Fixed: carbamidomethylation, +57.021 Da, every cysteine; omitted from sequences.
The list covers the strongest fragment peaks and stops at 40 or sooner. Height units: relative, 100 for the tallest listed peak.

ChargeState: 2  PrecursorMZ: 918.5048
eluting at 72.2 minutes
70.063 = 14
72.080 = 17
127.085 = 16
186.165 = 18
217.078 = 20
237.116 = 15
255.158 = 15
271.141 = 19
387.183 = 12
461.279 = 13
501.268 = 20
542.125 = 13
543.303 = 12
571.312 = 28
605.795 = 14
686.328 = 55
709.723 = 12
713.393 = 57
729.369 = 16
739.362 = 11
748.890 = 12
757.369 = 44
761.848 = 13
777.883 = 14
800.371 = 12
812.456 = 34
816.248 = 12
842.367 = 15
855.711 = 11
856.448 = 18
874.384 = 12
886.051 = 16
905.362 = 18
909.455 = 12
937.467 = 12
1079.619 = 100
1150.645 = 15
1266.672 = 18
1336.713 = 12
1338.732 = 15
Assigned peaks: 713.393 y7, 812.456 y8 +V, 1079.619 y11 +PAV, 1150.645 y12 +A, 1336.713 y14 +AD, 387.183 b4, 571.312 b6 +LA, 686.328 b7 +D, 757.369 b8 +A, 739.362 b8-H2O, 729.369 a8, 70.063 imm. P, 72.080 imm. V
Hits:
1. AVSELADAPAVVPVGAVDR (90%)
Modifications: none
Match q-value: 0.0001
Source protein: Beta-lactamase (gloB, I3R4U4)
Residues: 183-201
Precursor neutral mass: 1834.995 Da
Order taken from the database: A1-E4, P9-V11, P13-R19

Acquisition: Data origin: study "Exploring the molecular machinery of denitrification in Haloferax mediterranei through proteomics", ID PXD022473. Sample: Haloferax mediterranei ATCC 33500. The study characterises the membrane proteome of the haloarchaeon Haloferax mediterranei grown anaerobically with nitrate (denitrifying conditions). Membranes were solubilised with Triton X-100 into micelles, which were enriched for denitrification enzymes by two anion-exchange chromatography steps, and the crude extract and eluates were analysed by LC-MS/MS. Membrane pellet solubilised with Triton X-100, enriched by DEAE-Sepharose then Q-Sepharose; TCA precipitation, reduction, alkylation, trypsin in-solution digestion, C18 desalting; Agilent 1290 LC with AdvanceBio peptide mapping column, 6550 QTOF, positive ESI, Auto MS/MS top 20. Sample conditions: strain: R-4 (ATCC 33500); material: membrane fraction (detergent micelles); genotype: wild type; treatment: anaerobic with 50 mM nitrate (denitrifying); time: 6 days anaerobic incubation; medium: 20% salt water with 0.5% yeast extract; extract: Triton X-100 solubilised membrane proteins; method: reversed-phase peptide LC, positive ESI QTOF, Auto MS/MS. The sample was digested using trypsin. Fragmentation used: CID.